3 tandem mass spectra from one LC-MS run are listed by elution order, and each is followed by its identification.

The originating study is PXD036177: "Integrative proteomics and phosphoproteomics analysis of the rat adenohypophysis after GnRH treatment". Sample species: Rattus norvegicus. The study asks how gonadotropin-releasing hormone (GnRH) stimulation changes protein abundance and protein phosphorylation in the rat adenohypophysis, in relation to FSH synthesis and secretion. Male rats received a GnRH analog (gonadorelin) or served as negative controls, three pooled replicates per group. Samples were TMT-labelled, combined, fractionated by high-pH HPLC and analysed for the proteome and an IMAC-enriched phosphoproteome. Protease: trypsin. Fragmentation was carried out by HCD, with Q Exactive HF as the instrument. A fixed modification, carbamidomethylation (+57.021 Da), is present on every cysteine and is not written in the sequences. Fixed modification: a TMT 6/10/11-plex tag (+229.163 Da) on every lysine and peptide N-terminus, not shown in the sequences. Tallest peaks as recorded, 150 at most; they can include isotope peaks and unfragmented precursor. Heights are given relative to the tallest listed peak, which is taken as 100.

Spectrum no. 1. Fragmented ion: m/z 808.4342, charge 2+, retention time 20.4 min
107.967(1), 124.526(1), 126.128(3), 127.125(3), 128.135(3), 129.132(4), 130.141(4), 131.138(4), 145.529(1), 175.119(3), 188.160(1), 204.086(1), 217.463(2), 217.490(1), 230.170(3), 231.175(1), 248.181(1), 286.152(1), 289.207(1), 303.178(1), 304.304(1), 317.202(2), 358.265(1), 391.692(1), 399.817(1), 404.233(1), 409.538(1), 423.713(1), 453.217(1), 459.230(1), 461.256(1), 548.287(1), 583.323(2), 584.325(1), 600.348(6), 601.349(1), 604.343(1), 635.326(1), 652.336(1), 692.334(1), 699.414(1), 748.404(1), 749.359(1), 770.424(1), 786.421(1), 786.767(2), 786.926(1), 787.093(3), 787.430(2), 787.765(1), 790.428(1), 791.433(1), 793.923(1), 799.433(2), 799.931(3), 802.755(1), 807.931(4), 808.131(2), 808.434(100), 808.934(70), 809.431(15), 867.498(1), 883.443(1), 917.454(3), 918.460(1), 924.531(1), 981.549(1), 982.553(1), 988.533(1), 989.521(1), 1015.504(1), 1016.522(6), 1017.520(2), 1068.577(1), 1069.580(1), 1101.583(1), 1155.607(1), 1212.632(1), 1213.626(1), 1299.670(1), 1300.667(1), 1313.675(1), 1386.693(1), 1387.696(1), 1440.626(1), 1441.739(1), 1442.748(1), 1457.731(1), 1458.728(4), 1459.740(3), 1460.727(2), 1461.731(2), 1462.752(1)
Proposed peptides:
* SSGSSGGPAVPTVQR | secure
Theoretical neutral mass: 1614.8528 Da
Fragment ions:
reporter ion: 126.128
reporter ion: 127.125
reporter ion: 128.135
reporter ion: 129.132
reporter ion: 130.141
reporter ion: 131.138
y1: 175.119
intact tag: 230.170
intact tag 13C: 231.175
y2-NH3: 286.152
a1: 289.207
y2: 303.178
b1: 317.202
b2: 404.233
b3: 461.256
b4: 548.287
y5-NH3: 583.323
y5-NH3 13C: 584.325
y5: 600.348
y5 13C: 601.349
b5: 635.326
b6: 692.334
y6: 699.414
b7: 749.359
parent-H2O++: 799.433
parent-NH3++: 799.931
parent++: 808.434
parent++ 13C: 808.934
parent++ 13C2: 809.431
y8: 867.498
b9: 917.454
b9 13C: 918.460
y9: 924.531
y10: 981.549
y10 13C: 982.553
b10: 1016.522
b10 13C: 1017.520
y11: 1068.577
y11 13C: 1069.580
y12: 1155.607
y13: 1212.632
y13 13C: 1213.626
y14: 1299.670
y14 13C: 1300.667
b13: 1313.675
b14: 1441.739
b14 13C: 1442.748

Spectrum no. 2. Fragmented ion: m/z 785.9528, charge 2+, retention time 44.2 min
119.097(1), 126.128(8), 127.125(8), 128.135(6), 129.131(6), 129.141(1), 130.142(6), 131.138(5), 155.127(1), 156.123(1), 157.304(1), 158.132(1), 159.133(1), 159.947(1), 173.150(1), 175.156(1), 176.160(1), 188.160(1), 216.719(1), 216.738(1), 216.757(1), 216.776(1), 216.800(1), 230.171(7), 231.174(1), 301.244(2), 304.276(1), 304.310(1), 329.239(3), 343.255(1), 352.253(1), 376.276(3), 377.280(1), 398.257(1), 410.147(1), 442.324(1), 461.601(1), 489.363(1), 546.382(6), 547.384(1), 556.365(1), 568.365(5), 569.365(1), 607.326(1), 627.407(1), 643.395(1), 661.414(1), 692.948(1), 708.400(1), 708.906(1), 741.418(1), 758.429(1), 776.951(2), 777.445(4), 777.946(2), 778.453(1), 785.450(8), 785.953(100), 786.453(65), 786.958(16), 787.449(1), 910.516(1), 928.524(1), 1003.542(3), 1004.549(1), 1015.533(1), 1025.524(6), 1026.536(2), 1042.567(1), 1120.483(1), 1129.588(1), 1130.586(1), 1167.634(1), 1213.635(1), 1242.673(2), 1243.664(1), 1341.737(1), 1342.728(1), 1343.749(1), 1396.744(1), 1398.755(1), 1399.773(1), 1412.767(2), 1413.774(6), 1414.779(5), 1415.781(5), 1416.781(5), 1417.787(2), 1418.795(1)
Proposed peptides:
* VINAFNDGLK and a sodium ion in place of a proton (+21.982 Da), position not fixed by the fragments | probable
Fragment ions:
reporter ion: 126.128
reporter ion: 127.125
reporter ion: 128.135
reporter ion: 129.131
reporter ion: 129.141
reporter ion: 130.142
reporter ion: 131.138
intact tag: 230.171
intact tag 13C: 231.174
a1: 301.244
b1: 329.239
y1: 376.276
y1 13C: 377.280
b2: 442.324
y2: 489.363
y3: 546.382
y3 13C: 547.384
b3: 556.365
b4: 627.407
parent-H2O++: 776.951
parent-NH3++: 777.445
parent-NH3++ 13C: 777.946
parent-NH3++ 13C2: 778.453
parent++: 785.953
parent++ 13C: 786.453
parent++ 13C2: 786.958
y7: 1015.533
b7: 1025.524
y8: 1129.588
y8 13C: 1130.586
y9: 1242.673

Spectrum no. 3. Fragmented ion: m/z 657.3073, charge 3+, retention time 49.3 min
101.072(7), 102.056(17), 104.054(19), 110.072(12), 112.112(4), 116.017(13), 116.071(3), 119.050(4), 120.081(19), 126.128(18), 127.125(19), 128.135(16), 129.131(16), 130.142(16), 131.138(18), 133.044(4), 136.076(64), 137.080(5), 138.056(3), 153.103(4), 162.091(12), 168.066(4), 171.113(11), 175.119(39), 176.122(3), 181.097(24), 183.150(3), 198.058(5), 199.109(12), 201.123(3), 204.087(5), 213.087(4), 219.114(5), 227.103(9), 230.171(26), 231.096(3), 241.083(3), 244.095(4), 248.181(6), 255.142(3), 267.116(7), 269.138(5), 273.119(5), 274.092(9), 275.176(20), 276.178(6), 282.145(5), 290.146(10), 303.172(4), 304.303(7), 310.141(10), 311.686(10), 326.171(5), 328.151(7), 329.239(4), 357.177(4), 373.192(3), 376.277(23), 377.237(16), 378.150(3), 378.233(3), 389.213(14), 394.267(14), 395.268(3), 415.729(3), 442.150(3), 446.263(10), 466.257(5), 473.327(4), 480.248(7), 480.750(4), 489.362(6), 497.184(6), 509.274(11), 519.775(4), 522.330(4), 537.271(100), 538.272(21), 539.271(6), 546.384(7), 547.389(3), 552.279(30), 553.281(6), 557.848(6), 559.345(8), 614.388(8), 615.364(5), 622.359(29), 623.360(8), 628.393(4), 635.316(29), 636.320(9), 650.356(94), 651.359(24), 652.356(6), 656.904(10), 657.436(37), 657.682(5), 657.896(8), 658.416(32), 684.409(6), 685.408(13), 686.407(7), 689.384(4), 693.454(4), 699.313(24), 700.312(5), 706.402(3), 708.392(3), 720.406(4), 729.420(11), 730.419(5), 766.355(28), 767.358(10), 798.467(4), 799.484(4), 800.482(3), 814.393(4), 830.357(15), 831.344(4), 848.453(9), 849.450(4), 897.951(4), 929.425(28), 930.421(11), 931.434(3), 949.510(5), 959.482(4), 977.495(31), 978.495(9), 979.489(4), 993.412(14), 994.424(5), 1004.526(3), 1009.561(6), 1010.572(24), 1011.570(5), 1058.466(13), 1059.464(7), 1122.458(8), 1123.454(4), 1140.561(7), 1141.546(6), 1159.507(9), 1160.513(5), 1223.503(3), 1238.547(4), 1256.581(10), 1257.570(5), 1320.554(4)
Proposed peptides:
* FCIPTEYMM(ox)YVDR | secure
Theoretical neutral mass: 1968.8987 Da
Fragment ions:
imm. E: 102.056
imm. M: 104.054
imm. F: 120.081
reporter ion: 126.128
reporter ion: 127.125
reporter ion: 128.135
reporter ion: 129.131
reporter ion: 130.142
reporter ion: 131.138
imm. C(cam): 133.044
imm. Y: 136.076
imm. Y 13C: 137.080
internal PT-CO: 171.113
y1: 175.119
y1 13C: 176.122
internal PT-H2O: 181.097
internal PT: 199.109
internal TE-H2O: 213.087
intact tag: 230.171
internal TE: 231.096
y2-NH3: 273.119
y2: 290.146
internal PTE-H2O: 310.141
internal PTE: 328.151
b1: 377.237
y3: 389.213
a2: 509.274
b2: 537.271
b2 13C: 538.272
b2 13C2: 539.271
y4: 552.279
y4 13C: 553.281
a3: 622.359
a3 13C: 623.360
y5-CH4SO: 635.316
y5-CH4SO 13C: 636.320
b3: 650.356
b3 13C: 651.359
y5: 699.313
y5 13C: 700.312
y6-CH4SO: 766.355
y6-CH4SO 13C: 767.358
y6: 830.357
b5: 848.453
b5 13C: 849.450
b6-H2O: 959.482
b6: 977.495
b6 13C: 978.495
y7: 993.412
y7 13C: 994.424
y8-CH4SO: 1058.466
y8-CH4SO 13C: 1059.464
y8: 1122.458
y8 13C: 1123.454
b7: 1140.561
y9-CH4SO: 1159.507
y9-CH4SO 13C: 1160.513
y9: 1223.503
y10: 1320.554